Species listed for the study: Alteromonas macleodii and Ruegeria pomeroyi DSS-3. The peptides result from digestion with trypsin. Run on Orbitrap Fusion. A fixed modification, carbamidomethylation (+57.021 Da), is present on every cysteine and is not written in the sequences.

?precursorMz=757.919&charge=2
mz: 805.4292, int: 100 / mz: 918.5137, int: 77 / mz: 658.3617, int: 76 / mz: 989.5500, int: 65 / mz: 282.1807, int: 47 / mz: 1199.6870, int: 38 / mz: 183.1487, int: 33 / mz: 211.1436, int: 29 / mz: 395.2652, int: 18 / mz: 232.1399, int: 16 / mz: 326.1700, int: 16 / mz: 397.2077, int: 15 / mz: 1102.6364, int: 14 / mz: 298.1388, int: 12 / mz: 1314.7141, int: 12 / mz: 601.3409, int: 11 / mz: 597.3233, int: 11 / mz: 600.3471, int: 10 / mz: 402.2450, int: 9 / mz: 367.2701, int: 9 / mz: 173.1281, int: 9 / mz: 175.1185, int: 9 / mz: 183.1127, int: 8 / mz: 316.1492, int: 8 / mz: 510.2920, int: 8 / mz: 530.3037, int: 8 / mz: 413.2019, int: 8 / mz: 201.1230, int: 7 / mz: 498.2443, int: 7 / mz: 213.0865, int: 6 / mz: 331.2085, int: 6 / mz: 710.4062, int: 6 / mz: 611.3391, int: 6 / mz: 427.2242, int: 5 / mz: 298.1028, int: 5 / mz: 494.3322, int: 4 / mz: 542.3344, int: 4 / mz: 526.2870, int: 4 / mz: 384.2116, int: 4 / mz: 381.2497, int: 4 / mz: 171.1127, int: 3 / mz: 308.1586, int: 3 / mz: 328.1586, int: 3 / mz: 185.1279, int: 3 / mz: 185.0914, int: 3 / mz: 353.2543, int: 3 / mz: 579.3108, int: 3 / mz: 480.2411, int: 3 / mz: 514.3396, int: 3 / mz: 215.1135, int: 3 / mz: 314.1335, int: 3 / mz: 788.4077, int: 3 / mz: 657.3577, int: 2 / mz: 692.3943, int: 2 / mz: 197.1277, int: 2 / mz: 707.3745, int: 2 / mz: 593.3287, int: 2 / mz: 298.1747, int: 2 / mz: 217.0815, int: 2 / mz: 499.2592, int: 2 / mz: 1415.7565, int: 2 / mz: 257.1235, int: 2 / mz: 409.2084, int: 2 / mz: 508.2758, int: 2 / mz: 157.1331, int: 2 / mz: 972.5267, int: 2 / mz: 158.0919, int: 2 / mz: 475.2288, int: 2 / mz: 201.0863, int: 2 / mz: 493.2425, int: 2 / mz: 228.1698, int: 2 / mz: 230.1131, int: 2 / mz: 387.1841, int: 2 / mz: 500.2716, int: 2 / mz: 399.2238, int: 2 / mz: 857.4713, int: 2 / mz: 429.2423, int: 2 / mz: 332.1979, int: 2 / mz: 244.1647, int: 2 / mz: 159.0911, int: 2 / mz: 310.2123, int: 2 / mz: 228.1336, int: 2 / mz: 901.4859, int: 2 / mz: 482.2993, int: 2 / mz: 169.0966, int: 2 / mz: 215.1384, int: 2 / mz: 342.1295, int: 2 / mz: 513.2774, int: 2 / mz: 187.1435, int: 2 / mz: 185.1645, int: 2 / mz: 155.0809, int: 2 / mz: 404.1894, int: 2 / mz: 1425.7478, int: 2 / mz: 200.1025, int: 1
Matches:
1) VTDPLALFGAQAVGR (0.99)
Formula: C68H111N19O20 | Explained intensity: 87% | Bond coverage: 14 of 14 | Source protein: 3-phosphoshikimate 1-carboxyvinyltransferase (aroA, Q5LLK7) | Location: 134-148 | Taxon: Ruegeria pomeroyi | Residues the ladder does not order: none
Annotation: 175.12 y1, 232.14 y2, 331.21 y3, 402.25 y4, 530.30 y5, 601.34 y6, 658.36 y7, 805.43 y8, 918.51 y9, 989.55 y10, 1102.64 y11, 1199.69 y12, 600.35 y12^2, 1314.71 y13, 1415.76 y14, 201.12 b2, 316.15 b3, 413.20 b4, 526.29 b5, 597.32 b6, 710.41 b7, 857.47 b8, 158.09 y1-NH3, 215.11 y2-NH3, 513.28 y5-NH3, 788.41 y8-NH3, 901.49 y9-NH3, 972.53 y10-NH3, 183.11 b2-H2O, 298.14 b3-H2O, 508.28 b5-H2O, 579.31 b6-H2O, 692.39 b7-H2O, 173.13 a2, 157.13 int. LA-CO, 171.11 int. AV, 183.15 int. PL-CO, 185.09 int. DP-CO, 185.13 int. LA, 200.10 int. AQ, 211.14 int. PL, 213.09 int. DP, 217.08 int. TD, 228.13 int. AVG, 257.12 int. GAQ, 282.18 int. PLA, 314.13 int. TDP, 326.17 int. DPL, 328.16 int. GAQA, 332.20 int. ALF, 395.27 int. PLAL, 397.21 int. DPLA, 404.19 int. FGAQ, 542.33 int. PLALF